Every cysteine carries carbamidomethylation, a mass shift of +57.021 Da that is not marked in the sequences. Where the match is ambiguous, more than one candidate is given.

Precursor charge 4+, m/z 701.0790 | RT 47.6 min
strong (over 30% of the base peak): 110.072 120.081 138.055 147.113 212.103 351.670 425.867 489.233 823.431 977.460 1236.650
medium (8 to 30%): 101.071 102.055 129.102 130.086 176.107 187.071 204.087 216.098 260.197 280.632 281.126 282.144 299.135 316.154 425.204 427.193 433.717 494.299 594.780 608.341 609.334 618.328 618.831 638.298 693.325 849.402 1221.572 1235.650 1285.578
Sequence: HSTPHAAFQPNSQIGEEM(+15.99)SQNSFIK [99%]
Modified residues: oxidation on M18
Formula: C120H181N35O41S
Matched intensity: 78%
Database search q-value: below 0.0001
Protein match: Apoptotic chromatin condensation inducer in the nucleus (ACIN1, Q9UKV3)
Location: 114-138
Residues whose order the peaks leave open: H1-P4, P10-N11, Q13-I14, G15-M18, S19-Q20, S22-F23
Labelled peaks:
* 147.113 = y1
* 260.197 = y2
* 494.299 = y4
* 608.341 = y5
* 823.431 = y7
* 1285.578 = y11
* 212.103 = b4++
* 280.632 = b5++
* 316.154 = b6++
* 351.670 = b7++
* 849.402 = b8
* 425.204 = b8++
* 977.460 = b9
* 489.233 = b9++
* 594.780 = b11++
* 638.298 = b12++
* 425.867 = b12+++
* 129.102 = y1-H2O
* 130.086 = y1-NH3
* 1221.572 = y11-CH4SO
* 693.325 = b13-H2O++
* 187.071 = GE internal
* 216.098 = SQ internal
* 281.126 = PNS-H2O internal
* 299.135 = PNS internal
* 427.193 = QPNS internal
* 101.071 = immonium Q
* 102.055 = immonium E
* 110.072 = immonium H
* 120.081 = immonium F

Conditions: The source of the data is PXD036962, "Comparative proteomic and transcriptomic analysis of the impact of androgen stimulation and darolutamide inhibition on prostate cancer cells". Species of origin: Homo sapiens. Recorded for this sample: strain: VCaP; material: prostate cancer cell line. Digestion protease: trypsin. Spectra were recorded on Q Exactive Plus using HCD fragmentation.